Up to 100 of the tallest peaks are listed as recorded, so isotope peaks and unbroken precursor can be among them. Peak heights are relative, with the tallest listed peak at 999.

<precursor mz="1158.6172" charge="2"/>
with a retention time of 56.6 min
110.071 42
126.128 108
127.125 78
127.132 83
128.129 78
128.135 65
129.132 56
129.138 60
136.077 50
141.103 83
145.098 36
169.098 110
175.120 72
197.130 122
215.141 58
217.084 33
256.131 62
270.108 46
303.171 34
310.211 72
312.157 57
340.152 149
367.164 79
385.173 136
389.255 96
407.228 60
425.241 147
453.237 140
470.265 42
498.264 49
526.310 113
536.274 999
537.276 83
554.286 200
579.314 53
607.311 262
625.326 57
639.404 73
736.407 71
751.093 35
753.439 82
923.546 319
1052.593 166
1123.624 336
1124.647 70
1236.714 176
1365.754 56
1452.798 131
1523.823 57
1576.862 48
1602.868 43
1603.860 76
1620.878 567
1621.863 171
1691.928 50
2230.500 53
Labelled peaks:
y1 +R	175.120
y3 +TI	389.255
y4 +H	526.310
y5 +L	639.404
y6 +N	753.439
y8 +GL	923.546
y9 +E	1052.593
y10 +A	1123.624
y11 +I	1236.714
y12 +E	1365.754
y13 +S	1452.798
y14 +A	1523.823
y15 +P	1620.878
y16 +A	1691.928
b3 +Q[Ammonia-loss]DL	340.152
b4 +L	453.237
b5 +T	554.286
b6 +A	625.326
y6-NH3	736.407
y15-H2O	1602.868
y15-NH3	1603.860
b5-H2O	536.274
b6-H2O	607.311
a3	312.157
a4	425.241
int(AP-CO)	141.103
int(AP)	169.098
int(LT-H2O)	197.130
int(LT)	215.141
int(SE)	217.084
int(PAS)	256.131
int(PASE)	385.173
imm. H	110.071
b5-H2O M+1	537.276
Likeliest peptide: Q[Ammonia-loss]DLLTAAPASEIAEGLNLHTIR, likely, 65%; or other, long shot, 35%
Neutral mass: 2315.220 Da

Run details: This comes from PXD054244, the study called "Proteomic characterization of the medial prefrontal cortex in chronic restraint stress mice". The origin of the sample is Mus musculus. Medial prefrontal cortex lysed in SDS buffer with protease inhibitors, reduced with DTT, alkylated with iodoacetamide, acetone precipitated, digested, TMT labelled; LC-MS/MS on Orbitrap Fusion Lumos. Recorded for this sample: material: medial prefrontal cortex. enzyme=trypsin. Run on Orbitrap Fusion Lumos.